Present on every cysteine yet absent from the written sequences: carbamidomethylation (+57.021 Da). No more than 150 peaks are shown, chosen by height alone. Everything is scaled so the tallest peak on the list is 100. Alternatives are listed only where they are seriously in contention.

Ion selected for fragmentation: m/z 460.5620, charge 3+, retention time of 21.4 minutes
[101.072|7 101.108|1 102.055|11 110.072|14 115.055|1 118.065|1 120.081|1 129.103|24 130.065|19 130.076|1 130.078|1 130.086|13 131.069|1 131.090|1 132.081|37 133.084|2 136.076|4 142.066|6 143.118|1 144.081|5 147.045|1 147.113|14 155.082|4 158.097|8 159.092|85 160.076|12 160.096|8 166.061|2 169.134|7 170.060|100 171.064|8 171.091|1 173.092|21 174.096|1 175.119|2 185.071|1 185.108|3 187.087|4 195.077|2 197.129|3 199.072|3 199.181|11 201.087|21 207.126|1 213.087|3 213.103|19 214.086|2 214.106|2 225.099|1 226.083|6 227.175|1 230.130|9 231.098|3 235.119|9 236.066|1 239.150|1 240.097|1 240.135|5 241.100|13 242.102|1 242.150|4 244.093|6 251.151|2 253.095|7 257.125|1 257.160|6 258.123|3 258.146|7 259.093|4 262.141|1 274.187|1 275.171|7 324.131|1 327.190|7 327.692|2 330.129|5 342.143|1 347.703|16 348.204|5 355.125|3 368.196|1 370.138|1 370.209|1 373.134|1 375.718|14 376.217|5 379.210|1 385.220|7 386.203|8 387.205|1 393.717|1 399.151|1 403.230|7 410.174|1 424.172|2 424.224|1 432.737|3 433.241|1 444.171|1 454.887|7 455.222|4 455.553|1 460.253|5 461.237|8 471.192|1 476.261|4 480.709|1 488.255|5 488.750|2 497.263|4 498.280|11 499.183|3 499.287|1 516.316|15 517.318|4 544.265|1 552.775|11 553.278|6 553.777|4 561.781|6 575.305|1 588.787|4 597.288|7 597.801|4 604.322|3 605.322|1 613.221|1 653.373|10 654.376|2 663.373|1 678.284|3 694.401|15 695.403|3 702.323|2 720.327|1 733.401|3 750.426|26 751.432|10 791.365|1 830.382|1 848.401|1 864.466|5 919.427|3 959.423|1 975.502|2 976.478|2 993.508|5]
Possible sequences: {"WAEENPHLQQK": 0.99}
PTMs: none | Precursor error: +0.9 ppm | Cleavages seen: 9 of 10 | Observed mass: 1378.664 Da
Marked peaks: 101.07 is Q immonium | 101.11 is K immonium | 102.06 is E immonium | 110.07 is H immonium | 129.10 is y1-H2O | 130.09 is y1-NH3 | 131.09 is y1-NH3 iso1 | 147.11 is y1 | 159.09 is W immonium | 160.10 is W immonium iso1 | 230.13 is a2 | 257.16 is y2-H2O | 258.12 is b2 | 258.15 is y2-NH3 | 275.17 is y2 | 327.19 is y5 2+ | 327.69 is y5 2+ iso1 | 330.13 is internal AEE | 348.20 is internal PHL | 355.13 is internal EEN-H2O | 370.21 is internal LQQ | 373.13 is internal EEN | 375.72 is y6 2+ | 376.22 is y6 2+ iso1 | 379.21 is internal HLQ | 385.22 is y3-H2O | 386.20 is y3-NH3 | 387.21 is y3-NH3 iso1 | 403.23 is y3 | 424.17 is b7-NH3 2+ | 424.22 is y7-NH3 2+ | 432.74 is y7 2+ | 433.24 is y7 2+ iso1 | 444.17 is internal AEEN | 454.89 is parent-NH3 3+ | 455.22 is parent-NH3 3+ iso1 | 455.55 is parent-NH3 3+ iso2 | 476.26 is internal PHLQ | 480.71 is b8-NH3 2+ | 488.26 is y8-H2O 2+ | 488.75 is y8-NH3 2+ | 497.26 is y8 2+ | 516.32 is y4 | 517.32 is y4 iso1 | 552.78 is y9-H2O 2+ | 553.28 is y9-H2O 2+ iso1 | 553.78 is y9-H2O 2+ iso2 | 561.78 is y9 2+ | 588.79 is y10-NH3 2+ | 604.32 is internal PHLQQ | 605.32 is internal PHLQQ iso1 | 613.22 is b5-NH3 | 653.37 is y5 | 654.38 is y5 iso1 | 733.40 is y6-NH3 | 750.43 is y6 | 751.43 is y6 iso1 | 864.47 is y7 | 959.42 is b8-H2O | 975.50 is y8-H2O | 976.48 is y8-NH3 | 993.51 is y8

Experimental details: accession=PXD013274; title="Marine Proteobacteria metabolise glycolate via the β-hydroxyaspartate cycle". The specimen is from Paracoccus denitrificans PD1222. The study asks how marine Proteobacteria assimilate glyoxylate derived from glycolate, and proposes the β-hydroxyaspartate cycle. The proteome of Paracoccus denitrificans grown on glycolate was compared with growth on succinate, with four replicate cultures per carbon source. Enzyme: trypsin. Spectra from Q Exactive.